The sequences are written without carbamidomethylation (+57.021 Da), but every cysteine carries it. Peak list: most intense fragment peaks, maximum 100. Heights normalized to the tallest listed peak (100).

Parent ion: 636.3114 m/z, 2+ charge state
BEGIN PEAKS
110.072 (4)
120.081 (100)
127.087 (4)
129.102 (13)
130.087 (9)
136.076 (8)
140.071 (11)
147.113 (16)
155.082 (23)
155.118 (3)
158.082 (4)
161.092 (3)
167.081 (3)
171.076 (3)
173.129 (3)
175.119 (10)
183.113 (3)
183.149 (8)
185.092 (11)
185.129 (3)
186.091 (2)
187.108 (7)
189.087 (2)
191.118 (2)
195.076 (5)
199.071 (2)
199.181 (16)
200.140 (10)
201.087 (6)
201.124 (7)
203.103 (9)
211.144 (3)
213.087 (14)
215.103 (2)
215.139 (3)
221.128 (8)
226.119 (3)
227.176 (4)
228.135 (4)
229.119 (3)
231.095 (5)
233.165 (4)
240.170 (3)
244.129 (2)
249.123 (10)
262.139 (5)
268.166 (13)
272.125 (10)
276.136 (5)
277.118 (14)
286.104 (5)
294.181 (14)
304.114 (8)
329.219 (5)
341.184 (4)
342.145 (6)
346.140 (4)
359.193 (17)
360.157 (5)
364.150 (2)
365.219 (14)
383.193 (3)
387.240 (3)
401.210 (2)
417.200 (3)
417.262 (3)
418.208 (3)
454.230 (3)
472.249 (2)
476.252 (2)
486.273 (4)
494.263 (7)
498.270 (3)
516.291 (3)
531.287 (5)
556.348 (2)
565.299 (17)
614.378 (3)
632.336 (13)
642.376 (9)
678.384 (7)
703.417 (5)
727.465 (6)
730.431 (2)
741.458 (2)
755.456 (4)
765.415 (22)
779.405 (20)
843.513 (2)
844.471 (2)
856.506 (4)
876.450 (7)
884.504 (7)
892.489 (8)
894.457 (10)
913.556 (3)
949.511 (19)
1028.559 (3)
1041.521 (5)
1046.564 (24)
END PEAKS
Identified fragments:
147.113: y1
294.181: y2
365.219: y3
494.263: y4
565.299: y5
678.384: y6
765.415: y7
894.457: y8
1041.521: y9
231.095: b2
129.102: y1-H2O
130.087: y1-NH3
476.252: y4-H2O
876.450: y8-H2O
213.087: b2-H2O
360.157: b3-H2O
203.103: a2
272.125: internal-AEA
346.140: internal-FES-H2O
364.150: internal-FES
120.081: F immonium
Proposed peptide: ETFESIAEAFK
Reliability: 99%
Mods: none
Bond coverage: 9 of 10
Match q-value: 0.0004
Precursor neutral mass: 1270.608 Da
Residues whose order the peaks leave open: E1-T2

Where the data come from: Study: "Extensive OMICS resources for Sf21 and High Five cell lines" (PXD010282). Species in the dataset: Spodoptera frugiperda and Trichoplusia ni. Sample details: strain: Sf21; material: cells; extract: tryptic peptides, high pH reversed-phase prefractionated; method: MaxQuant Andromeda peak list, HCD FTMS. The protease here was trypsin. These are deconvoluted peaks, so an ion of higher charge, the precursor included, can appear at its 1+ m/z.